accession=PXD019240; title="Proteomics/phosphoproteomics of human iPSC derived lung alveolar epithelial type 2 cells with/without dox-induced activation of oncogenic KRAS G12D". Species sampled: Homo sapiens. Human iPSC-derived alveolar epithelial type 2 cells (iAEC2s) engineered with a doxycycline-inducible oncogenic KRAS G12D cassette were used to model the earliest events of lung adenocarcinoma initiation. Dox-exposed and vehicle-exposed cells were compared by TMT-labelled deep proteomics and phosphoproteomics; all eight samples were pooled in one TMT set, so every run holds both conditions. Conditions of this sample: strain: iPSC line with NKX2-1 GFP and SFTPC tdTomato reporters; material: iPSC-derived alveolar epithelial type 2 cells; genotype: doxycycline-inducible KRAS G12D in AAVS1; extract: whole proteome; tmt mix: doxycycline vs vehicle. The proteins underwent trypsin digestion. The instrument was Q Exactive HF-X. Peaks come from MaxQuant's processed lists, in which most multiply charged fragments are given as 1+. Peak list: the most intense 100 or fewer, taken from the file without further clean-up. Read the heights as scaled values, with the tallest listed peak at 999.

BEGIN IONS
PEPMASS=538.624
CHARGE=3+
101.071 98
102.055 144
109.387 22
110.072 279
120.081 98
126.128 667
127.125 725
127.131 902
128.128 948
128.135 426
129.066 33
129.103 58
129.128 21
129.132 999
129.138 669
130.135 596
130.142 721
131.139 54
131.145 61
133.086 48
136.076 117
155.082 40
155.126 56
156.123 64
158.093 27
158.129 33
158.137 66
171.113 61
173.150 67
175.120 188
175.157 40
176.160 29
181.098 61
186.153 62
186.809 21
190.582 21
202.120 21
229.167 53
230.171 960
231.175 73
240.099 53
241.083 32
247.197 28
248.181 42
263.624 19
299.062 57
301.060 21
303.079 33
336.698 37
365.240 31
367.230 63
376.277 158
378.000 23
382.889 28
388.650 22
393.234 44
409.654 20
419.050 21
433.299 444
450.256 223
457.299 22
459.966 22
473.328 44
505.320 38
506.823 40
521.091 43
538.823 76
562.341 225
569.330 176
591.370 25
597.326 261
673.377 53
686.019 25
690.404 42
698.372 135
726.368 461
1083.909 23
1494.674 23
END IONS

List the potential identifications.
(tmt)-YGFEPTQEGK(tmt)
Certainty: 99%
Alternative assignments: nothing close

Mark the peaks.
- 376.277: y1+
- 433.299: y2+
- 562.341: y3+
- 690.404: y4+
- 393.234: b1+
- 450.256: b2+
- 597.326: b3+
- 726.368: b4+
- 673.377: y4-NH3+
- 336.698: y4-H2O++
- 365.240: a1+
- 569.330: a3+
- 698.372: a4+
- 101.071: immonium Q
- 102.055: immonium E
- 120.081: immonium F
- 136.076: immonium Y
- 230.171: intact tag
- 126.128: reporter
- 127.125: reporter
- 127.131: reporter
- 128.128: reporter
- 128.135: reporter
- 129.128: reporter
- 129.132: reporter
- 129.138: reporter
- 130.135: reporter
- 130.142: reporter
- 131.139: reporter
- 131.145: reporter
- 231.175: intact tag iso1

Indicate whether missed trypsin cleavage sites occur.
No site was missed.

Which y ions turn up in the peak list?
y1, y2, y3 and y4.

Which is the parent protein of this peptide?
Large ribosomal subunit protein mL41 (MRPL41, Q8IXM3), residues 117 to 126.